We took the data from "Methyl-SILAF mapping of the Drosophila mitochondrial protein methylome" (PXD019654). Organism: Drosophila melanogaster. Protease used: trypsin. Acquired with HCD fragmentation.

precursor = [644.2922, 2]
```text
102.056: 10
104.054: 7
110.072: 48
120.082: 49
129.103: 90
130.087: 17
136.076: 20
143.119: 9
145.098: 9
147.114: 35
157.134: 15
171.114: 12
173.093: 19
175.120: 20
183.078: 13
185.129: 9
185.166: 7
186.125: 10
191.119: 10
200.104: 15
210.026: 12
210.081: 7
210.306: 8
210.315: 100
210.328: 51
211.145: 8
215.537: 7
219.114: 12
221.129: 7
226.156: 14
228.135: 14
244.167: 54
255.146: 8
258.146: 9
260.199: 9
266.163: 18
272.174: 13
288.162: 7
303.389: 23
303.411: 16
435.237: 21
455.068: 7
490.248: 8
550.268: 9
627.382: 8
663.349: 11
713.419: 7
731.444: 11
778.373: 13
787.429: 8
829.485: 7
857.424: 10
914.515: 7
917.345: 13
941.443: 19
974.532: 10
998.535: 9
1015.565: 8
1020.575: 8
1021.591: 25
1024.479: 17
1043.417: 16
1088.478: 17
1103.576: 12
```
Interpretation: AQM[+15.9949]YDLDYPR - 0.99
Chemical formula: C56H82N14O19S | Monoisotopic mass: 1286.5601 Da | Precursor mass error: +7.5 ppm | Share of listed intensity explained: 19% | Bond coverage: 8 of 9 | Precursor neutral mass: 1286.570 Da | Stretches of unproven order: A1-Q2
Peak labels:
```text
102.056: 10 n/a
104.054: 7 Imm-M
110.072: 48 n/a
120.082: 49 n/a
129.103: 90 n/a
130.087: 17 n/a
136.076: 20 Imm-Y
143.119: 9 n/a
145.098: 9 n/a
147.114: 35 n/a
157.134: 15 n/a
171.114: 12 n/a
173.093: 19 n/a
175.120: 20 y(1)
183.078: 13 b(2)-NH3
185.129: 9 n/a
185.166: 7 n/a
186.125: 10 n/a
191.119: 10 n/a
200.104: 15 b(2)
210.026: 12 n/a
210.081: 7 n/a
210.306: 8 n/a
210.315: 100 n/a
210.328: 51 n/a
211.145: 8 n/a
215.537: 7 n/a
219.114: 12 n/a
221.129: 7 n/a
226.156: 14 n/a
228.135: 14 n/a
244.167: 54 n/a
255.146: 8 y(2)-NH3
258.146: 9 n/a
260.199: 9 n/a
266.163: 18 n/a
272.174: 13 y(2)
288.162: 7 n/a
303.389: 23 n/a
303.411: 16 n/a
435.237: 21 y(3)
455.068: 7 n/a
490.248: 8 n/a
550.268: 9 y(4)
627.382: 8 n/a
663.349: 11 y(5)
713.419: 7 n/a
731.444: 11 n/a
778.373: 13 y(6)
787.429: 8 n/a
829.485: 7 n/a
857.424: 10 n/a
914.515: 7 n/a
917.345: 13 n/a
941.443: 19 y(7)
974.532: 10 n/a
998.535: 9 n/a
1015.565: 8 n/a
1020.575: 8 n/a
1021.591: 25 n/a
1024.479: 17 y(8)-CH4SO
1043.417: 16 n/a
1088.478: 17 y(8)
1103.576: 12 n/a
```